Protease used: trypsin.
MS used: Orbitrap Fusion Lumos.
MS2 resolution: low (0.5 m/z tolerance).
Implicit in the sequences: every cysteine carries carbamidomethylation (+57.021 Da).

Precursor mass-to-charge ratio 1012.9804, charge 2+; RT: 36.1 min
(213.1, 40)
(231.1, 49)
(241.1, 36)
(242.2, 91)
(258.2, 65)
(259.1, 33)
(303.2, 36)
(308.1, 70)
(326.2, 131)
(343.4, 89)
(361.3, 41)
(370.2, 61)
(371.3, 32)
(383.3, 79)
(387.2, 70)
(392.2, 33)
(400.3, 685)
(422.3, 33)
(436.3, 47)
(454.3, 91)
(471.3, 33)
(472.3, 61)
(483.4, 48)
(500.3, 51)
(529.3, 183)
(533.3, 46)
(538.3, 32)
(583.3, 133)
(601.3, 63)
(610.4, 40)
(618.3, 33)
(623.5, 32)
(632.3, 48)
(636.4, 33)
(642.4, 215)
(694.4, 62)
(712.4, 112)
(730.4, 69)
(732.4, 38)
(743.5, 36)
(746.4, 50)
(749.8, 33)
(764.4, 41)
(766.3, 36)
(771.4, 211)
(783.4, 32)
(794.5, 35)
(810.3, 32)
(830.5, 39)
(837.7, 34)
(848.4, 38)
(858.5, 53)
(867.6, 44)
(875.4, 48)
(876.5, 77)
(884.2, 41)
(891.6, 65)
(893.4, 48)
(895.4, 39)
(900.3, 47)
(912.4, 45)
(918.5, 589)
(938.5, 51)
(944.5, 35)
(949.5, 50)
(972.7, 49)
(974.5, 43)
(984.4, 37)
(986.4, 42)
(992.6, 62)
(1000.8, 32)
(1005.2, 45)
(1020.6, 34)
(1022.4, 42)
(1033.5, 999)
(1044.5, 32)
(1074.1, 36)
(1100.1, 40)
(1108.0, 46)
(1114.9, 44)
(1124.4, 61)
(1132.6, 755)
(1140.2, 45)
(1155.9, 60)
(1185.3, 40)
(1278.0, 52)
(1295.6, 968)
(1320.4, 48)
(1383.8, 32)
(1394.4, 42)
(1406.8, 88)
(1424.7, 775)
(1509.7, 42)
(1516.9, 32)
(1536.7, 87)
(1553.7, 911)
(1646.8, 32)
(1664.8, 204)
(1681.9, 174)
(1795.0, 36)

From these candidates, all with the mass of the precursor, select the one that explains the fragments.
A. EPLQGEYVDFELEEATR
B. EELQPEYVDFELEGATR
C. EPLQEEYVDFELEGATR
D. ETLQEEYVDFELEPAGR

Result: D, ETLQEEYVDFELEPAGR. Matching b and y ions: 1 for A, 4 for B, 2 for C and 21 for D.

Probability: 99%
What each peak is: y9 1033.5, y11 1295.6, y13 1553.7, y12 1424.7, y10 1132.6, y4 400.3, y8 918.5, y6 642.4, y7 771.4, y14-NH3 1664.8, y5 529.3, y14 1681.9, b5-H2O 583.3, b3-H2O 326.2, b6-H2O 712.4, b4-H2O 454.3, y12-H2O 1406.8, y13-NH3 1536.7, y4-NH3 383.3, b7-NH3 876.5, b6 730.4, b5 601.3, b8 992.6, b4 472.3, b2 231.1, b7-H2O 875.4, b7 893.4, b8-H2O 974.5, b2-H2O 213.1, y15 1795.0, y3 303.2